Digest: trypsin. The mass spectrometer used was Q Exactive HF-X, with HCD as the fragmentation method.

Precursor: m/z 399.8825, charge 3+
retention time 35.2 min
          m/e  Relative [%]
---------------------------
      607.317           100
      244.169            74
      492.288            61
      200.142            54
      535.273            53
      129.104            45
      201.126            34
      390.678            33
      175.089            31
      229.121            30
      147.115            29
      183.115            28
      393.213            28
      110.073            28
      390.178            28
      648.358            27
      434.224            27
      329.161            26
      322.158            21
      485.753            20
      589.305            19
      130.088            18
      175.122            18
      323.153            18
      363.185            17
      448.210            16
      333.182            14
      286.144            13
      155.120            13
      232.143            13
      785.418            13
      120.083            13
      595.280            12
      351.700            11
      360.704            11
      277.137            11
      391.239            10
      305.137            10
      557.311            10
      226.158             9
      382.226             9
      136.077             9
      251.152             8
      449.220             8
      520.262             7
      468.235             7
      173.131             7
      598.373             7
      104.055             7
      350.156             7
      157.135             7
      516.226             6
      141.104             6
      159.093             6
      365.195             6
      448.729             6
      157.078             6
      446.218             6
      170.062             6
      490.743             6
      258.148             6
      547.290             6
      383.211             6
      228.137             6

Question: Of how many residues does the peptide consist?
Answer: A total of 11 residues.

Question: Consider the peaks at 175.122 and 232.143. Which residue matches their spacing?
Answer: The observed gap, 57.021, agrees with the residue mass of glycine (G), 57.021.

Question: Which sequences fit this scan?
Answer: NLGQHLTAMGR
Est. probability: 99%
Alternatives: -

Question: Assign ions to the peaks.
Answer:
mz,ion
104.055,M immonium
110.073,H immonium
175.122,y1
200.142,a2
228.137,b2
232.143,y2
363.185,y3
393.213,y7 2+
434.224,y4
448.729,y8-NH3 2+
485.753,y9 2+
535.273,y5
648.358,y6
785.418,y7

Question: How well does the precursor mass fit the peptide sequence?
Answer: The error is +14.4 ppm relative to the theoretical m/z of 399.8768.